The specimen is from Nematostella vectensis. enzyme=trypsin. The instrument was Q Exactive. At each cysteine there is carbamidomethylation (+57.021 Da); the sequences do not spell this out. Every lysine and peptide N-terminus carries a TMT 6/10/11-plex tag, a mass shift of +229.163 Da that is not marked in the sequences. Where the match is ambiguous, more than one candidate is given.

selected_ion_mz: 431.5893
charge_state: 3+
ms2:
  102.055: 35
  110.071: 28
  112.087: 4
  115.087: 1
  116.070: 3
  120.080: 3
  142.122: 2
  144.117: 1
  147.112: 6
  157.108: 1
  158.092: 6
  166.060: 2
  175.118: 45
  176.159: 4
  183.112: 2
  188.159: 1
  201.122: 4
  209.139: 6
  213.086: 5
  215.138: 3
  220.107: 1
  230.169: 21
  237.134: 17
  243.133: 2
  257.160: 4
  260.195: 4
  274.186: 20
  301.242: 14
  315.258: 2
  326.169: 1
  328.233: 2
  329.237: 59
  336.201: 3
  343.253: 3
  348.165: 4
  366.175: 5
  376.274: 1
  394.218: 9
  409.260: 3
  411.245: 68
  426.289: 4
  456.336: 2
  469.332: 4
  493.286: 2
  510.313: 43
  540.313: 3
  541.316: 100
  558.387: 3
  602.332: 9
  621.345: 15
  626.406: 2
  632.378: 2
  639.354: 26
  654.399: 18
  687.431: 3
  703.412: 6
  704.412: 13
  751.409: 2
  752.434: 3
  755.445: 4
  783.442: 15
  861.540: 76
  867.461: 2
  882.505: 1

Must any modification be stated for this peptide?
No modifications to list.

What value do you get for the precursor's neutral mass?
1291.746 Da, from (m/z − 1.00728) × 3.

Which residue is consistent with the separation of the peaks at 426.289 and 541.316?
It works out to 115.027, which fits aspartate (D) (residue mass 115.027).

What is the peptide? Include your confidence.
VPDIEVHVR (confidence 99%)

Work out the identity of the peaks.
175.12 y1
274.19 y2
411.25 y3
510.31 y4
639.35 y5
752.43 y6
867.46 y7
329.24 b1
426.29 b2
541.32 b3
654.40 b4
783.44 b5
882.51 b6
157.11 y1-H2O
158.09 y1-NH3
257.16 y2-NH3
394.22 y3-NH3
493.29 y4-NH3
621.35 y5-H2O
301.24 a1
626.41 a4
755.45 a5
209.14 int VH-CO
213.09 int PD
215.14 int IE-CO
237.13 int VH
243.13 int IE
326.17 int PDI
336.20 int VHV
348.17 int EVH-H2O
366.18 int EVH
102.06 immonium E
110.07 immonium H
112.09 immonium R-NH3
230.17 whole tag

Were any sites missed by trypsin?
No.

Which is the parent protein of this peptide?
Anoctamin (NEMVEDRAFT_v1g244207, A7SBX8), residues 78 to 86.

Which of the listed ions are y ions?
y1, y2, y3, y4, y5, y6 and y7.